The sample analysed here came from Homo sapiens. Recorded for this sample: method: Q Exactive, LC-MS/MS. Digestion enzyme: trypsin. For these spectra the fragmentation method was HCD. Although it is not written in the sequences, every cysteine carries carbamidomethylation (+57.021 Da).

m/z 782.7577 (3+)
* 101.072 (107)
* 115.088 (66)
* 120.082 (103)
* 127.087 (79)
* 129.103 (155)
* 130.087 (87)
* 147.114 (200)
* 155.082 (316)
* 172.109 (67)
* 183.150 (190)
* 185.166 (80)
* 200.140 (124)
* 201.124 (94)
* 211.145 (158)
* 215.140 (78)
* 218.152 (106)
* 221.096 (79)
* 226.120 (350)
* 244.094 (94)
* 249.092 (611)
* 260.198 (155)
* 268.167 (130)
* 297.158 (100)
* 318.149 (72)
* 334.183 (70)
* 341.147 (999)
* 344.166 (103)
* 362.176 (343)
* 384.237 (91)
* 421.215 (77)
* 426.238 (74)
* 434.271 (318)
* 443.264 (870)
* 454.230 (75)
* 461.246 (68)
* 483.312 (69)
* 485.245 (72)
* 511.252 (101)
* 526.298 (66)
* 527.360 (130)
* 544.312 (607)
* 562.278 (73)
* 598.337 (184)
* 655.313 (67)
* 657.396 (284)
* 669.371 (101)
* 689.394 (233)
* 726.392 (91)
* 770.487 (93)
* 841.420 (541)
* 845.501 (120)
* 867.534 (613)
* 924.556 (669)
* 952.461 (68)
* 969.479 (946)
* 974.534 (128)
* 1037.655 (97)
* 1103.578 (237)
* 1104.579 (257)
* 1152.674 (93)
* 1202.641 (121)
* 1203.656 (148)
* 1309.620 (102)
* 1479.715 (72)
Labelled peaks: 147.114 (y1 +K); 218.152 (y2 +A); 443.264 (y4 +PQ); 544.312 (y5 +T); 657.396 (y6 +I); 770.487 (y7 +L); 867.534 (y8 +P); 434.271 (y8++); 924.556 (y9 +G); 1152.674 (y11 +DL); 689.394 (y14++ +PGA); 384.237 (b3 +NLR); 598.337 (b5 +VN[Deamidated]); 669.371 (b6 +A); 726.392 (b7 +G); 841.420 (b8 +D); 421.215 (b8++); 969.479 (b9 +Q); 485.245 (b9++); 562.278 (b11++ +PG); 1309.620 (b13 +AD); 655.313 (b13++); 1479.715 (b15 +LG); 129.103 (y1-H2O); 130.087 (y1-NH3); 201.124 (y2-NH3); 426.238 (y4-NH3); 526.298 (y5-H2O); 952.461 (b9-NH3); 200.140 (a2); 127.087 (PG-CO internal); 155.082 (PG internal); 183.150 (PL-CO internal); 211.145 (PL internal); 215.140 (IT internal); 226.120 (QP internal); 244.094 (DQ internal); 268.167 (LGP internal); 297.158 (PQA internal); 341.147 (DQP internal); 454.230 (PGADL internal); 511.252 (PGADLG internal); 101.072 (Q immonium)
Best candidate: NLRVN[Deamidated]AGDQPGADLGPLITPQAK
Conf.: 0.90
Alternatives: N[Deamidated]LRVNAGDQPGADLGPLITPQAK [0.05]
Modifications: deamidation on N5
Theoretical neutral mass: 2345.2339 Da
Share of listed intensity explained: 76%
Backbone bonds with an ion: 17 of 22
Organism: Homo sapiens
Residues whose order the peaks leave open: N1-R3, V4-N5, P10-G11, P20-Q21